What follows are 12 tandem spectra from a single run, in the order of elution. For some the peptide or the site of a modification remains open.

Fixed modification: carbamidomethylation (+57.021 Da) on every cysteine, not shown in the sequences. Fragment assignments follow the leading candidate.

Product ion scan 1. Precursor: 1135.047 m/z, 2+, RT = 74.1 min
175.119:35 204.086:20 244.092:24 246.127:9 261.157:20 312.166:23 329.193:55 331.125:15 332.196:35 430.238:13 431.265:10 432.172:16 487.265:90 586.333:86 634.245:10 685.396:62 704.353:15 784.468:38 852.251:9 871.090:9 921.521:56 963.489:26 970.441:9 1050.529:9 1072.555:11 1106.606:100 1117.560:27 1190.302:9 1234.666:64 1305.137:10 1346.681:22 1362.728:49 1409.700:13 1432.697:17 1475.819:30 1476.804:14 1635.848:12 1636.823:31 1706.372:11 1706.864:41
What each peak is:
- 175.119: y1
- 329.193: y3
- 430.238: y4
- 487.265: y5
- 586.333: y6
- 685.396: y7
- 784.468: y8
- 921.521: y9
- 1106.606: y11
- 1234.666: y12
- 1362.728: y13
- 1475.819: y14
- 1635.848: y15
- 1706.864: y16
- 432.172: b4
- 634.245: b6
- 312.166: y3-NH3
- 244.092: int. QD
- 331.125: int. SQD
Putative peptide: TSQDMACLQQGQHVVVGTPGR
Confidence: 99%
Lower-ranked matches: none found
Modified residues: only the fixed ones | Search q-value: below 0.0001 | Protein's organism: Schistosoma mansoni

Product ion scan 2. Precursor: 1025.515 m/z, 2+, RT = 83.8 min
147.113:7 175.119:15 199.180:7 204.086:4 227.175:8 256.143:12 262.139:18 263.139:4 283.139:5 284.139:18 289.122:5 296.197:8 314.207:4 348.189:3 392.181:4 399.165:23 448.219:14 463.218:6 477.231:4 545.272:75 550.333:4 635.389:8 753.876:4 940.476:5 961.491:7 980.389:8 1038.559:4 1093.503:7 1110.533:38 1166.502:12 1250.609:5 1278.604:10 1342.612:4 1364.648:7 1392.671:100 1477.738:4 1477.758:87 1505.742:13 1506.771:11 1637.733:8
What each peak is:
- 147.113: y1
- 262.139: y2
- 448.219: y3
- 545.272: y4
- 940.476: y8
- 1637.733: y13
- 227.175: b2
- 314.207: b3
- 550.333: b5
- 1110.533: b9
- 1392.671: b12
- 1505.742: b13
- 296.197: b3-H2O
- 1093.503: b9-NH3
- 199.180: a2
- 1477.758: a13
- 256.143: int. PW-CO
- 283.139: int. PAN
- 284.139: int. PW
- 399.165: int. PWD
Putative peptide: LISVHCERDPANIPWDK
Confidence: 99%
Lower-ranked matches: none found
Modified residues: only the fixed ones | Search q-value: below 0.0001

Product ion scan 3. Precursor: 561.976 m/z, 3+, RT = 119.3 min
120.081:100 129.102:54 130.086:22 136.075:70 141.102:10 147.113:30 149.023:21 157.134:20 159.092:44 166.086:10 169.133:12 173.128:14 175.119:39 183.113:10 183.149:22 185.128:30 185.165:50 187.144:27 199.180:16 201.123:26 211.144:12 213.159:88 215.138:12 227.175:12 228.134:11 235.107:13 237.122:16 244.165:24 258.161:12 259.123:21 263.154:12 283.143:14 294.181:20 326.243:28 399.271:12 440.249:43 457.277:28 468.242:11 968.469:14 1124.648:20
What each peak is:
- 147.113: y1
- 294.181: y2
- 457.277: b4
- 129.102: y1-H2O
- 130.086: y1-NH3
- 440.249: b4-NH3
- 120.081: immonium F
Putative peptide: KTLNPVFNETFVFK
Confidence: 60%
Lower-ranked matches: none found

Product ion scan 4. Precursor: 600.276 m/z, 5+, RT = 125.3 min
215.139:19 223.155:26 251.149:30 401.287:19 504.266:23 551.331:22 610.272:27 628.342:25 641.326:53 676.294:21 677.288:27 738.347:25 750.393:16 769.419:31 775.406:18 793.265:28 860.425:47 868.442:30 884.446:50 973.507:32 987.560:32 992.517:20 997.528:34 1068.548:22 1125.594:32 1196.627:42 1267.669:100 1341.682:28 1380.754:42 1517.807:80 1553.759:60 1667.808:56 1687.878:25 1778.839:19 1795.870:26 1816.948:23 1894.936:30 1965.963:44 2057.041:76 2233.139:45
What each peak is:
- 504.266: y4
- 641.326: y5
- 769.419: y6
- 884.446: y7
- 997.528: y8
- 1125.594: y10
- 1196.627: y11
- 1267.669: y12
- 1380.754: y13
- 1517.807: y14
- 1816.948: y17
- 973.507: y18++
- 793.265: b7
- 750.393: y14-H2O++
- 2057.041: y19-NH3
- 223.155: int. IH-CO
- 251.149: int. IH
Putative peptide: NADM[Oxidation]SEEMQEDAIHIAAGAIDKHDLEK
Confidence: 95%
Lower-ranked matches: none found
Modified residues: oxidation on M4 | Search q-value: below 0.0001 | Protein's organism: Schistosoma mansoni

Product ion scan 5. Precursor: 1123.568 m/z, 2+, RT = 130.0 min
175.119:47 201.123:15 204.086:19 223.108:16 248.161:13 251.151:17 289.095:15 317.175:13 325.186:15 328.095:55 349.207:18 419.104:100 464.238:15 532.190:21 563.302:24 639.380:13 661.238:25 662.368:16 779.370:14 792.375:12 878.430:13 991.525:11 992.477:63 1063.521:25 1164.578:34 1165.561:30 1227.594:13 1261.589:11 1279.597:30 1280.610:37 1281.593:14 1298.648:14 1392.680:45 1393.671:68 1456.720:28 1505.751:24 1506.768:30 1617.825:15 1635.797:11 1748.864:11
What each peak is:
- 248.161: y2
- 349.207: y3
- 464.238: y4
- 563.302: y5
- 662.368: y6
- 792.375: b6
Putative peptide: KLWCFGPENAGPNIVVDTTK
Confidence: 90%
Lower-ranked matches: none found
Modified residues: only the fixed ones | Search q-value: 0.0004 | Protein's organism: Schistosoma mansoni

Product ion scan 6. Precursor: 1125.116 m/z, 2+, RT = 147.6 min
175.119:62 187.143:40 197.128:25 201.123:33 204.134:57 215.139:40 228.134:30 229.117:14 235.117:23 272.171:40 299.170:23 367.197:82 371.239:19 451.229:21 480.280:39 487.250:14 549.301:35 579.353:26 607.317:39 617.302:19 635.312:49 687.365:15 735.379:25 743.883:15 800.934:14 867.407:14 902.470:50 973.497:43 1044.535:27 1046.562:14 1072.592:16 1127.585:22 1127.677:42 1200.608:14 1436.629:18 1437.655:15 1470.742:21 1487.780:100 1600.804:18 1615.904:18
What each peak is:
- 204.134: y2
- 367.197: y3
- 480.280: y4
- 579.353: y5
- 215.139: b2
- 635.312: b6
- 902.470: b9
- 973.497: b10
- 1044.535: b11
- 743.883: b15++
- 197.128: b2-H2O
- 617.302: b6-H2O
- 1127.585: b12-H2O
- 735.379: b15-NH3++
- 187.143: a2
- 607.317: a6
- 228.134: int. LN
- 235.117: int. HP
- 299.170: int. NLA
Putative peptide: TLGPEHPAVAATLNNLAVLYGK
Confidence: 90%
Lower-ranked matches: none found
Modified residues: none | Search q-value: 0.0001

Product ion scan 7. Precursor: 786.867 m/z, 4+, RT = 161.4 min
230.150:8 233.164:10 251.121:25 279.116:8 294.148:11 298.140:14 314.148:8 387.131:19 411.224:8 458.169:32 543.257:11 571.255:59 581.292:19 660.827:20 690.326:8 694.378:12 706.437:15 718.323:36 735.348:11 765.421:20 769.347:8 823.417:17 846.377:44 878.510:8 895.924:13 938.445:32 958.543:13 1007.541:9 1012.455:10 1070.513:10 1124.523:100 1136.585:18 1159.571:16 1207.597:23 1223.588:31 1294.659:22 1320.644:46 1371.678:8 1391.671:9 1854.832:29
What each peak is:
- 294.148: y2
- 1223.588: y10
- 690.326: y12++
- 1854.832: y17
- 387.131: b3
- 458.169: b4
- 571.255: b5
- 718.323: b6
- 846.377: b7
- 230.150: y2-CH4SO
- 1159.571: y10-CH4SO
- 1012.455: b9-H2O
- 543.257: a5
- 298.140: int. PEA
- 411.224: int. PEAL
Putative peptide: CPEALFQPSFLGMESAGVHETTFNSIM[Oxidation]K
Confidence: 85%
Lower-ranked matches: none found
Modified residues: oxidation on M27 | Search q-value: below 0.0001 | Protein's organism: Schistosoma mansoni

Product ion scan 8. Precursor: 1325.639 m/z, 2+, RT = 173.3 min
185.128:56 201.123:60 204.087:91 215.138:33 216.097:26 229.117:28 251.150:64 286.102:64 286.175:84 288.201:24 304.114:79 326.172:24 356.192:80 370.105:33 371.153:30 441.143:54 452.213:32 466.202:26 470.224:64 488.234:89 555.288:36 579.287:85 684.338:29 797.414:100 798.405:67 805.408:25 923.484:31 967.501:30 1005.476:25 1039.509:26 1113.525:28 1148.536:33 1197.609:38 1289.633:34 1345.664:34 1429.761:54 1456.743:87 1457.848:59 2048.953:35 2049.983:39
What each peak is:
- 356.192: y3
- 555.288: y5
- 797.414: y7
- 1197.609: y11
- 2049.983: y20
- 185.128: b2
- 286.175: b3
- 488.234: b5
- 201.123: y2-H2O
- 470.224: b5-H2O
- 286.102: int. TSD-H2O
- 304.114: int. TSD
- 466.202: int. EQAH
Putative peptide: ALTSDIGGSSSTTQFTEAVLEQAHIS
Confidence: 90%
Lower-ranked matches: none found
Modified residues: none | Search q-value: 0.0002 | Protein's organism: Schistosoma mansoni

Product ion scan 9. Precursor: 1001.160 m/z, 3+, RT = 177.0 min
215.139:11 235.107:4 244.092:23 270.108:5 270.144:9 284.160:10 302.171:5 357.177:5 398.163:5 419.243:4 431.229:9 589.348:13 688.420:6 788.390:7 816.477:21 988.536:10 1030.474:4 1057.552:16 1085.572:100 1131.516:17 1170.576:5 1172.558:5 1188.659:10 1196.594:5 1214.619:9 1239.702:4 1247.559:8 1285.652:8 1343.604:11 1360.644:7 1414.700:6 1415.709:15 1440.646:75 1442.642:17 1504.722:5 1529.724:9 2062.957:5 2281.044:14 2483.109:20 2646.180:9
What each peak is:
- 419.243: y3
- 589.348: y5
- 688.420: y6
- 816.477: y7
- 988.536: y9
- 1085.572: y10
- 1214.619: y11
- 1285.652: y12
- 1247.559: b11
- 1360.644: b12
- 1196.594: y11-H2O
- 270.144: b3-H2O
- 1343.604: b12-NH3
- 270.108: int. PGD
- 284.160: int. TVT-H2O
- 302.171: int. TVT
- 357.177: int. LDQ
- 398.163: int. PGDQ
Putative peptide: STVTGIEM[Oxidation]FHQLLDQAEPGDQVGILMR
Confidence: 90%
Lower-ranked matches: none found
Modified residues: oxidation on M8 | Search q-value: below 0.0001 | Protein's organism: Schistosoma mansoni

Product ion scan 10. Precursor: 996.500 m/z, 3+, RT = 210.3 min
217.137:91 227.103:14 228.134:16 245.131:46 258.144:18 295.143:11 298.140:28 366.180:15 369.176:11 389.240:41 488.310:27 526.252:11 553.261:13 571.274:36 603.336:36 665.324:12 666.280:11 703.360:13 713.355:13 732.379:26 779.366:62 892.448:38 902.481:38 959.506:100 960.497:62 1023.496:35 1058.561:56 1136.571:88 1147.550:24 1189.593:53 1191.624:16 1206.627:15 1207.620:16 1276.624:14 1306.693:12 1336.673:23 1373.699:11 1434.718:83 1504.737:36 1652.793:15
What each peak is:
- 389.240: y3
- 488.310: y4
- 603.336: y5
- 732.379: y6
- 902.481: y8
- 959.506: y9
- 1058.561: y10
- 1189.593: y11
- 1336.673: y12
- 245.131: b2
- 1023.496: b9
- 1136.571: b10
- 1504.737: b14
- 258.144: y2-H2O
- 217.137: a2
- 227.103: int. PE
- 228.134: int. IN
- 295.143: int. FF
- 298.140: int. PEA
- 366.180: int. AFF
- 369.176: int. PEAA
Putative peptide: MIINGELDHIPEAAFFMVGGIEDVLEK
Confidence: 99%
Lower-ranked matches: none found
Modified residues: none | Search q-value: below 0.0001 | Protein's organism: Schistosoma mansoni

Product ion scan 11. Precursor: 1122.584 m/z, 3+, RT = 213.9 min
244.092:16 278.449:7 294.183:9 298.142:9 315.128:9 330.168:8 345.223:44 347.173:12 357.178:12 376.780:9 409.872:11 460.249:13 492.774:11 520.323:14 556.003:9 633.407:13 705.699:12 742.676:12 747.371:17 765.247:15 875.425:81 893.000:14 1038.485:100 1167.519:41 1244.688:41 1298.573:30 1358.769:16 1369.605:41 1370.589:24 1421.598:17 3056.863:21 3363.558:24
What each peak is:
- 345.223: y3
- 460.249: y4
- 747.371: y7
- 875.425: y9
- 1038.485: y10
- 1167.519: y11
- 1298.573: y12
- 1369.605: y13
- 520.323: b5
- 633.407: b6
- 1244.688: b13
- 893.000: b18++
- 244.092: int. NE
- 315.128: int. NEA
- 357.178: int. INE
Putative peptide: LLGVHLLGPSAGELINEAVLAMEYGASAEDVAR
Confidence: 90%
Lower-ranked matches: none found
Modified residues: none | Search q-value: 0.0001 | Protein's organism: Schistosoma mansoni

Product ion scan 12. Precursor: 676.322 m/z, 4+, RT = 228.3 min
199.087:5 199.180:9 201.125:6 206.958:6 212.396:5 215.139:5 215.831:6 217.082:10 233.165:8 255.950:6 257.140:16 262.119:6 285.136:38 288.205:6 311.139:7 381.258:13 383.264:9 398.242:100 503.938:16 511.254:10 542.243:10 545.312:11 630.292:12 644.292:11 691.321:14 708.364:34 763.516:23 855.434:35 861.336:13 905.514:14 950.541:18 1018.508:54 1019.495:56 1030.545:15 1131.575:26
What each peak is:
- 545.312: y4
- 708.364: y5
- 855.434: y6
- 1018.508: y7
- 1131.575: y8
- 285.136: b2
- 691.321: b6
- 644.292: b11++
- 257.140: a2
Putative peptide: HFGSYVTHETQHFIYFYLQER
Confidence: 90%
Lower-ranked matches: none found
Modified residues: none | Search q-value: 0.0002 | Protein's organism: Schistosoma mansoni

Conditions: In terms of species, the sample is from Schistosoma mansoni. The sample: material: male head; time: adult, 45 days after mouse infection; sex: male. The enzyme used for digestion was trypsin.